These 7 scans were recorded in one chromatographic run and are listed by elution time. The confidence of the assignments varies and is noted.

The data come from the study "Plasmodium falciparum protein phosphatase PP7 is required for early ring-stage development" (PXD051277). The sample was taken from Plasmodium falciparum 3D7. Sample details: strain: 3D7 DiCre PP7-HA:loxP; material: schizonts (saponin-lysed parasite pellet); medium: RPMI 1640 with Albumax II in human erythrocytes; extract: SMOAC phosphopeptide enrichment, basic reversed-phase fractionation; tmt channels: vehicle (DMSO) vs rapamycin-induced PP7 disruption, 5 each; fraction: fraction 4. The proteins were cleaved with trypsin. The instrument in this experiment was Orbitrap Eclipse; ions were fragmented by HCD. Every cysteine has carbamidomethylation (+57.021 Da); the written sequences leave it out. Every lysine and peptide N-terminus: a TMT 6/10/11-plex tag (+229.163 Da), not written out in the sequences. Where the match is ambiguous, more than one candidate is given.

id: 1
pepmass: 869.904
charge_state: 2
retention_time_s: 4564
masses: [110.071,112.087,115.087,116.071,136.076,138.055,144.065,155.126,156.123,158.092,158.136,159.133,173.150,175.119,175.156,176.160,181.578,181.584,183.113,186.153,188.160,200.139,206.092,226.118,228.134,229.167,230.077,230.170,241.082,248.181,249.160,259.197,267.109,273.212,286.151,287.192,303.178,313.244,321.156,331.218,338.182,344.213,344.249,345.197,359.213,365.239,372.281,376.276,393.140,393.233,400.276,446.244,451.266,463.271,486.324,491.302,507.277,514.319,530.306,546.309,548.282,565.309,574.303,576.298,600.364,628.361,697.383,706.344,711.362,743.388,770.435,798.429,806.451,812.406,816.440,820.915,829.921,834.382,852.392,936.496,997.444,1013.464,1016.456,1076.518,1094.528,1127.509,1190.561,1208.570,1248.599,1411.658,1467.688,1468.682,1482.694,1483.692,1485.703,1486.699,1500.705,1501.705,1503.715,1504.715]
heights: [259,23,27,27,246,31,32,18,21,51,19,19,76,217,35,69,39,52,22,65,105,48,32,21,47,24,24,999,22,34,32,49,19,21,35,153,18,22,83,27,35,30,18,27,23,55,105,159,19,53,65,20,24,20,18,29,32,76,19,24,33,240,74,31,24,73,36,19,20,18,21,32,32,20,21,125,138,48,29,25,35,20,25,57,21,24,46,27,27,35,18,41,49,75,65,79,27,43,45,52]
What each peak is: {"y1": 175.119, "y2": 338.182, "y3": 451.266, "y4": 565.309, "b1": 287.192, "b2": 400.276, "b3": 514.319, "b4": 628.361, "y1-NH3": 158.092, "y2-NH3": 321.156, "y4-NH3": 548.282, "y8-H3PO4": 1013.464, "y9-H3PO4": 1127.509, "b5-H3PO4": 697.383, "b6-H3PO4": 798.429, "b8-H3PO4": 1076.518, "b9-H3PO4": 1190.561, "a1": 259.197, "a2": 372.281, "a3": 486.324, "a4": 600.364, "parent-H3PO4++": 820.915, "int YDN": 393.140, "imm. R-NH3": 112.087, "imm. Y": 136.076, "whole tag": 230.170}
Sequences that fit:
  GINNS(+79.97)TYDNIYR (70%)
  GINNST(+79.97)YDNIYR (25%)
Same sequence; the site is what is uncertain.

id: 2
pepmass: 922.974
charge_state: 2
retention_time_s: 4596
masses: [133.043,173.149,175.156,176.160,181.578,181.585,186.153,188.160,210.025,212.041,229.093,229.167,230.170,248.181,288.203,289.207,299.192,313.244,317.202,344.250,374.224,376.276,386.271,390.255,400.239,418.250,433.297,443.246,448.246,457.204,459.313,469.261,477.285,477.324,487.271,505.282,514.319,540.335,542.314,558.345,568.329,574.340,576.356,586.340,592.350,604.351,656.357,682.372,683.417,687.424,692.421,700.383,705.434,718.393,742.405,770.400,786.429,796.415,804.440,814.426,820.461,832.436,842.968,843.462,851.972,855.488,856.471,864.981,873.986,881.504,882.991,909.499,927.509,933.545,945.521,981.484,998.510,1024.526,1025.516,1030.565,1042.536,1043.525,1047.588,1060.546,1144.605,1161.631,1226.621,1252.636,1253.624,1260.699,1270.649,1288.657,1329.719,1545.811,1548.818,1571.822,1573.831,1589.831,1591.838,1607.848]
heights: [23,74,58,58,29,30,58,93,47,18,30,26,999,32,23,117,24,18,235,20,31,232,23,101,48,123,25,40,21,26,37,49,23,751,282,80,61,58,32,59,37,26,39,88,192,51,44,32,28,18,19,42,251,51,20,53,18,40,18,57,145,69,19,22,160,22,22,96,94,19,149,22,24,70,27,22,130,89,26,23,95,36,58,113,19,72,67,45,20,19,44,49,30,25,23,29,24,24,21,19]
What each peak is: {"y1": 376.276, "y2": 477.324, "y3": 592.350, "y4": 705.434, "y5": 820.461, "y6": 933.545, "y7": 1047.588, "y8": 1161.631, "y9": 1260.699, "b1": 317.202, "b2": 418.250, "y2-H2O": 459.313, "y3-H2O": 574.340, "y4-H2O": 687.424, "y7-NH3": 1030.565, "y8-NH3": 1144.605, "y10-H3PO4": 1329.719, "b2-H2O": 400.239, "b3-H3PO4": 487.271, "b4-H3PO4": 586.340, "b5-H3PO4": 700.383, "b6-H3PO4": 814.426, "b7-H3PO4": 927.509, "b8-H3PO4": 1042.536, "b10-H3PO4": 1270.649, "a1": 289.207, "a2": 390.255, "parent-H3PO4++": 873.986, "int NN": 229.093, "int NNLD": 457.204, "whole tag": 230.170}
Sequences that fit:
  STS(+79.97)VNNLDIDTK (99%)

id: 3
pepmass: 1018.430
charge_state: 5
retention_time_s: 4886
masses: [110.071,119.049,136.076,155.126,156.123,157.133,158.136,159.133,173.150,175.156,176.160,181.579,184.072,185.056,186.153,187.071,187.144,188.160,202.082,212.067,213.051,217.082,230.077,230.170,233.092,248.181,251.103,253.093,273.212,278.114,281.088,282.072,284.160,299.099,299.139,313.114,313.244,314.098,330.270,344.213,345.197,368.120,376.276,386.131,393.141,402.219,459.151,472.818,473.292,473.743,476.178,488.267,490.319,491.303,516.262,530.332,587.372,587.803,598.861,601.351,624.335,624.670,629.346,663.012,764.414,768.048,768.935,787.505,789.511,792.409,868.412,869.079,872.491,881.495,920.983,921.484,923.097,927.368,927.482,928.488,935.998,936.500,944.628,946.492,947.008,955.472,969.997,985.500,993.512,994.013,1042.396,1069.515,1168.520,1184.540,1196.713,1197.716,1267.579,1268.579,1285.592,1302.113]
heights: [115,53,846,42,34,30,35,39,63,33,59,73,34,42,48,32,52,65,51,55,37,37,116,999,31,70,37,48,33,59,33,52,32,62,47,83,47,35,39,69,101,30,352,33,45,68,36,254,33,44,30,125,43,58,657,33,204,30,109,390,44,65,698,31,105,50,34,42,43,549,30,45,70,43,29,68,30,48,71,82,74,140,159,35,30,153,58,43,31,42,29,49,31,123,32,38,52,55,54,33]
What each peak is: {"y1": 376.276, "y2": 490.319, "y3": 587.372, "y4": 944.628, "y4++": 472.818, "y5++": 530.332, "y6": 1196.713, "y6++": 598.861, "b1": 345.197, "b2": 402.219, "b3": 516.262, "b4": 629.346, "b5": 792.409, "b6": 955.472, "b7": 1069.515, "b8": 1184.540, "b9": 1285.592, "y2-NH3": 473.292, "y9-H3PO4++": 768.935, "y12-H3PO4++": 935.998, "y13-H3PO4++": 993.512, "b9-H2O": 1267.579, "a3": 488.267, "a4": 601.351, "a5": 764.414, "a6": 927.482, "int SN-H2O": 184.072, "int GE": 187.071, "int SN": 202.082, "int DT": 217.082, "int ND": 230.077, "int DH": 253.093, "int YN": 278.114, "int DHD": 368.120, "int YND": 393.141, "imm. H": 110.071, "imm. Y": 136.076, "whole tag": 230.170, "a6 iso1": 928.488, "y12-H3PO4++ iso1": 936.500, "y13-H3PO4++ iso1": 994.013, "y6 iso1": 1197.716, "b9-H2O iso1": 1268.579}
Sequences that fit:
  DGNIYYNDTINDS(+79.97)SNDDYGEDEADDGYNS(+79.97)RDHDKPNK (40%)
  DGNIYYNDTINDSS(+79.97)NDDYGEDEADDGYNS(+79.97)RDHDKPNK (35%)
  DGNIYYNDTINDSSNDDY(+79.97)GEDEADDGYNS(+79.97)RDHDKPNK (15%)
Same sequence; the site is what is uncertain.

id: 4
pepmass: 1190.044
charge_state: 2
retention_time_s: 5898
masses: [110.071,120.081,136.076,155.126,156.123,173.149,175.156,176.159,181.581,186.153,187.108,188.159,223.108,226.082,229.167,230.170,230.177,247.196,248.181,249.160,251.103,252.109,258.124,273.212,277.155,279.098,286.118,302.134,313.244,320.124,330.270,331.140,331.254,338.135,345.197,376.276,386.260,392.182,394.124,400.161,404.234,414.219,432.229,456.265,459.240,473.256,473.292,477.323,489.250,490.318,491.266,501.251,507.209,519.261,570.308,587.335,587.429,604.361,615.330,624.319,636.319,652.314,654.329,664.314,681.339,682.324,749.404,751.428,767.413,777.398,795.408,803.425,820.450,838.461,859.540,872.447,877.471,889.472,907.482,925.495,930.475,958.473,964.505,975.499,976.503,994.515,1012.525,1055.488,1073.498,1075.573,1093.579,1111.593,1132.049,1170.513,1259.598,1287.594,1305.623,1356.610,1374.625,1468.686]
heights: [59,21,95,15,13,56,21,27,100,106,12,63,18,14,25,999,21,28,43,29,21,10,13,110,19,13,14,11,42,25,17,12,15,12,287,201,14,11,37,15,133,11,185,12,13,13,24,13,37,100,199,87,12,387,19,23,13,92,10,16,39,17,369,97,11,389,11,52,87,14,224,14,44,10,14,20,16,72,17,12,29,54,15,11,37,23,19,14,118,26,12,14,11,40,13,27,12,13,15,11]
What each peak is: {"y1": 376.276, "y2": 490.318, "y3": 604.361, "y4": 751.428, "y5": 838.461, "y6": 925.495, "b1": 345.197, "b2": 432.229, "b3": 519.261, "b4": 682.324, "b5": 795.408, "b6": 958.473, "b7": 1073.498, "b9": 1287.594, "y2-NH3": 473.292, "y3-NH3": 587.335, "y5-H2O": 820.450, "y6-H2O": 907.482, "y7-H3PO4": 994.515, "y8-H3PO4": 1093.579, "b2-H2O": 414.219, "b3-H2O": 501.251, "b4-H2O": 664.314, "b5-H2O": 777.398, "b7-H2O": 1055.488, "b8-H2O": 1170.513, "b10-H3PO4": 1356.610, "a2": 404.234, "a3": 491.266, "a4": 654.329, "a5": 767.413, "a6": 930.475, "a9": 1259.598, "int SY-CO": 223.108, "int YL-CO": 249.160, "int SY": 251.103, "int YL": 277.155, "int YD": 279.098, "int SSY-H2O": 320.124, "int SSY": 338.135, "int LYD": 392.182, "int YDD": 394.124, "int LYDD": 507.209, "imm. F": 120.081, "imm. Y": 136.076, "whole tag": 230.170}
Sequences that fit:
  DSSYLYDDVS(+79.97)SSFNNK (60%)
  DSSYLYDDVSS(+79.97)SFNNK (25%)
  DSSYLYDDVSSS(+79.97)FNNK (15%)
Same sequence; the site is what is uncertain.

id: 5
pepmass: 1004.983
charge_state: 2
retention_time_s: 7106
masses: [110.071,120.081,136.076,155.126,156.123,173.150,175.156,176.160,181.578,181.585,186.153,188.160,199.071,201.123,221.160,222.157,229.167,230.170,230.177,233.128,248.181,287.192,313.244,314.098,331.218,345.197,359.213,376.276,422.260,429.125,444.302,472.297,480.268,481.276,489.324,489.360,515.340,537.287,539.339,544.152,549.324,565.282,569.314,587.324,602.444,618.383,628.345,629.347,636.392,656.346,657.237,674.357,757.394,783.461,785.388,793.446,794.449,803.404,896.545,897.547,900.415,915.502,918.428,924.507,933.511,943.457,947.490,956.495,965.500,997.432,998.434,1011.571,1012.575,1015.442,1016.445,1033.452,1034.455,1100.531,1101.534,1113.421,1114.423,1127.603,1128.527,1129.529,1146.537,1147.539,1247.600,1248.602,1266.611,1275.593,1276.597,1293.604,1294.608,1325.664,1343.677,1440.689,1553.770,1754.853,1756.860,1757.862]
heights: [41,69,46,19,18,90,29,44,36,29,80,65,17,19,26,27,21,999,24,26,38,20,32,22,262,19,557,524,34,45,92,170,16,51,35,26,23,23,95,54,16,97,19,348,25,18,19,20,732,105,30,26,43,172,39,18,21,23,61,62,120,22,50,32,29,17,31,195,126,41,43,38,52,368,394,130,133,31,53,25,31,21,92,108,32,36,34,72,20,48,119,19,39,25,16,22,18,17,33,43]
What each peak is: {"y1": 376.276, "y2": 539.339, "y3": 636.392, "y4": 783.461, "y5": 896.545, "y6": 1011.571, "b1": 359.213, "b2": 472.297, "b3": 587.324, "b7": 1113.421, "y3-H2O": 618.383, "b3-H2O": 569.314, "b4-H3PO4": 656.346, "b5-H3PO4": 785.388, "b6-H3PO4": 900.415, "b7-H3PO4": 1015.442, "b8-H3PO4": 1128.527, "b9-H3PO4": 1275.593, "a1": 331.218, "a2": 444.302, "imm. F": 120.081, "imm. Y": 136.076, "whole tag": 230.170, "y5 iso1": 897.547, "b7-H3PO4 iso1": 1016.445, "b7 iso1": 1114.423, "b8-H3PO4 iso1": 1129.529}
Sequences that fit:
  EIDS(+79.97)EDDIFPYK (99%)

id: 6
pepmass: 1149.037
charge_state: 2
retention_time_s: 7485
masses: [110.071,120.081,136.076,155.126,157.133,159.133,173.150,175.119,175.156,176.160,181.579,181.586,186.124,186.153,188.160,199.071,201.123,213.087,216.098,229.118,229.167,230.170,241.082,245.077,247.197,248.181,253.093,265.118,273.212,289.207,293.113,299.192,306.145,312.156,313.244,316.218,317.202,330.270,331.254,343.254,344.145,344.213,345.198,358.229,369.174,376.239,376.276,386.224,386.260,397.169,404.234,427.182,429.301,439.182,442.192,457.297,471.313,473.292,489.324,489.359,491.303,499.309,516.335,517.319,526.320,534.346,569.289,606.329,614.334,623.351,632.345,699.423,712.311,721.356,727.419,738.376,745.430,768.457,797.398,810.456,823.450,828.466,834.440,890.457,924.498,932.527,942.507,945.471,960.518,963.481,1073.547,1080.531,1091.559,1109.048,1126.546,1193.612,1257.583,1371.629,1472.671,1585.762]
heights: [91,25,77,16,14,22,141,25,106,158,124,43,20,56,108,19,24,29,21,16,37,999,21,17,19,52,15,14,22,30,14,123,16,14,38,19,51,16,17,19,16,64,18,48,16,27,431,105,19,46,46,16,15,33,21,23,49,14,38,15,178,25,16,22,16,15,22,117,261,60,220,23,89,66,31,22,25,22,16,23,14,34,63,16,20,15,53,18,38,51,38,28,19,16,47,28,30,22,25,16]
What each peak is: {"y1": 376.276, "y2": 491.303, "y3": 606.329, "y4": 721.356, "y5": 834.440, "y6": 963.481, "y7": 1126.546, "y8": 1257.583, "y9": 1371.629, "y10": 1472.671, "y11": 1585.762, "b1": 397.169, "b4": 712.311, "y2-H2O": 473.292, "y6-H2O": 945.471, "b2-H3PO4": 386.224, "b3-H3PO4": 499.309, "b4-H3PO4": 614.334, "b5-H3PO4": 727.419, "b6-H3PO4": 828.466, "b7-H3PO4": 942.507, "b8-H3PO4": 1073.547, "a1": 369.174, "a3": 569.289, "int LDD": 344.145, "imm. Y": 136.076, "whole tag": 230.170}
Sequences that fit:
  S(+79.97)SLDITNMYELDDDK (60%)
  SSLDIT(+79.97)NMYELDDDK (30%)
  SS(+79.97)LDITNMYELDDDK (5%)
Same sequence; the site is what is uncertain.

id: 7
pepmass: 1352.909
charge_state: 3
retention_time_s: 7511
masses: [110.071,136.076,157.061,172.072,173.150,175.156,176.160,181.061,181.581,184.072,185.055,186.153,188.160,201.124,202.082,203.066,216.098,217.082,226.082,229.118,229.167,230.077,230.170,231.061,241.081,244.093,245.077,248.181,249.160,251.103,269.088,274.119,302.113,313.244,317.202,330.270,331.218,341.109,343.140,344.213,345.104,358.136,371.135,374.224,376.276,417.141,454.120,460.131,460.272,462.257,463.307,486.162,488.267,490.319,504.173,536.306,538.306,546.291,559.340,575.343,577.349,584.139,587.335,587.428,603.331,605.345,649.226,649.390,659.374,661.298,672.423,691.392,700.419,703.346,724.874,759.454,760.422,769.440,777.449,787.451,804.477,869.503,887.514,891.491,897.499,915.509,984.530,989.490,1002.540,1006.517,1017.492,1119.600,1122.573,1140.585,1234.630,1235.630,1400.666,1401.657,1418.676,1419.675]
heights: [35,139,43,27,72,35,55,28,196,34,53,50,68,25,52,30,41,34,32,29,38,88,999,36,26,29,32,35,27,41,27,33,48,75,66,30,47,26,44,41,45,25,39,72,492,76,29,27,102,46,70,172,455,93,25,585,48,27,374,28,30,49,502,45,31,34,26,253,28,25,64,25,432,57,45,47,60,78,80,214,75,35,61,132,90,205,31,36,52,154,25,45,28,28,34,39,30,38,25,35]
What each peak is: {"y1": 376.276, "y2": 536.306, "y3": 649.390, "y4": 777.449, "y5": 891.491, "y6": 1006.517, "y7": 1119.600, "y8": 1234.630, "b1": 317.202, "b2": 374.224, "b3": 488.267, "b4": 587.335, "b5": 700.419, "b6": 787.451, "b7": 915.509, "b8": 1002.540, "y4-NH3": 760.422, "y6-NH3": 989.490, "b6-H2O": 769.440, "b7-H2O": 897.499, "b8-H2O": 984.530, "a3": 460.272, "a4": 559.340, "a5": 672.423, "a6": 759.454, "a7": 887.514, "int GN": 172.072, "int LS": 201.124, "int ND-CO": 202.082, "int DD-CO": 203.066, "int SQ": 216.098, "int DI": 229.118, "int ND": 230.077, "int DD": 231.061, "int SY": 251.103, "int DND": 345.104, "int DNQ": 358.136, "int DNDD": 460.131, "imm. Y": 136.076, "whole tag": 230.170, "y8 iso1": 1235.630}
Sequences that fit:
  SGNVLSQSS(+79.97)SYDYITNS(+79.97)DGNDNDDIDNQICK (15%)
  SGNVLSQSS(+79.97)S(+79.97)YDYITNSDGNDNDDIDNQICK (10%)
  SGNVLSQSSS(+79.97)YDYITNS(+79.97)DGNDNDDIDNQICK (10%)
  SGNVLSQSS(+79.97)SYDYIT(+79.97)NSDGNDNDDIDNQICK (10%)
Same sequence; the site is what is uncertain.